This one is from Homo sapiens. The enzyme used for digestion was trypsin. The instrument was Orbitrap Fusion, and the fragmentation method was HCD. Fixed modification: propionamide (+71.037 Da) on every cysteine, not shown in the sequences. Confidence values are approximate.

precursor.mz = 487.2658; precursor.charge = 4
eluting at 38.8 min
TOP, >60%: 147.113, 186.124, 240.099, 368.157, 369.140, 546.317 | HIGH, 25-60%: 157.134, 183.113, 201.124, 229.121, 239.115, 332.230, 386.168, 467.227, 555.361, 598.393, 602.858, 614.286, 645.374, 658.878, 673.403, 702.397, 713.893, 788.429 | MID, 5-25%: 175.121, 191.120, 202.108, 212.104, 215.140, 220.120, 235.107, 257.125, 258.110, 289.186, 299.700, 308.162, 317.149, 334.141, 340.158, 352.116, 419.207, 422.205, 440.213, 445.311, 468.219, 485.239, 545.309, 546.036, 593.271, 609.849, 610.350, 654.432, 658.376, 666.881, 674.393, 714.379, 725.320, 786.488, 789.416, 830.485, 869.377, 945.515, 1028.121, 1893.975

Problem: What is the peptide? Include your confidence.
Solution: QQEVEQLDFRDLLGKK
Posterior probability: 99%

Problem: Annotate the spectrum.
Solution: 147.11 y_1; 332.23 y_3; 445.31 y_4; 546.32 y_9²⁺; 602.86 y_10²⁺; 666.88 y_11²⁺; 257.13 b_2; 386.17 b_3; 485.24 b_4; 614.29 b_5; 658.38 y_11-NH3²⁺; 239.12 b_2-H2O; 240.10 b_2-NH3; 368.16 b_3-H2O; 369.14 b_3-NH3; 467.23 b_4-H2O; 725.32 b_6-NH3; 186.12 internal GK; 201.12 internal EV-CO; 229.12 internal EV; 258.11 internal QE; 419.21 internal DFR; 658.88 y_11-NH3²⁺ 13C

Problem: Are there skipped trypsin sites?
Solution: 2 found, after R10 and K15.

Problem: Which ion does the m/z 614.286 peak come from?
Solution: m/z 614.286 = b_5; the first 5 residues (QQEVE), charge 1+.

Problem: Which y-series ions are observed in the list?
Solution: y1, y3, y4, y9, y10 and y11.

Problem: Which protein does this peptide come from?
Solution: Myosin light chain kinase, smooth muscle (MYLK, Q15746), residues 889 to 904.